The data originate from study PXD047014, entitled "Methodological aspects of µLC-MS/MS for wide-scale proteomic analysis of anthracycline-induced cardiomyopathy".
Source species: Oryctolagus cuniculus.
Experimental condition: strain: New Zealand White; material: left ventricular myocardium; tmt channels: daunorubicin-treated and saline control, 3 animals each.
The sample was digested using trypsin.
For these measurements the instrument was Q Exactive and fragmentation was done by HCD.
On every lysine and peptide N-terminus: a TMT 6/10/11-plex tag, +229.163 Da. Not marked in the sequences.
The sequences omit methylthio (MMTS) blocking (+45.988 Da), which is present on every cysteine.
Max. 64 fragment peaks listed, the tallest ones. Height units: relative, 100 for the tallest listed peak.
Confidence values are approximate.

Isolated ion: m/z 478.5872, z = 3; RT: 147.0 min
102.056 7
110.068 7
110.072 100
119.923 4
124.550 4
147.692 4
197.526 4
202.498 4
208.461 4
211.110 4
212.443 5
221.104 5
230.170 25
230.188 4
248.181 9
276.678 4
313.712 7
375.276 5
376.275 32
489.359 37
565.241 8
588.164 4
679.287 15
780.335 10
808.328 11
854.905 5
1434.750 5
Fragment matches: 102.056 = imm. E, 110.072 = imm. H, 230.170 = intact tag, 313.712 = y3^2, 376.275 = y1, 489.359 = y2, 565.241 = b2, 679.287 = b3, 780.335 = a4, 808.328 = b4
Top candidate: WCNEHLK - confident
Molecular formula: C58[13C]8H102N14[15N]2O15S2
Precursor mass error: +2.6 ppm
Backbone bonds with an ion: 5 of 6
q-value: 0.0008
Observed mass: 1432.740 Da
Order not shown by the fragments: W1-C2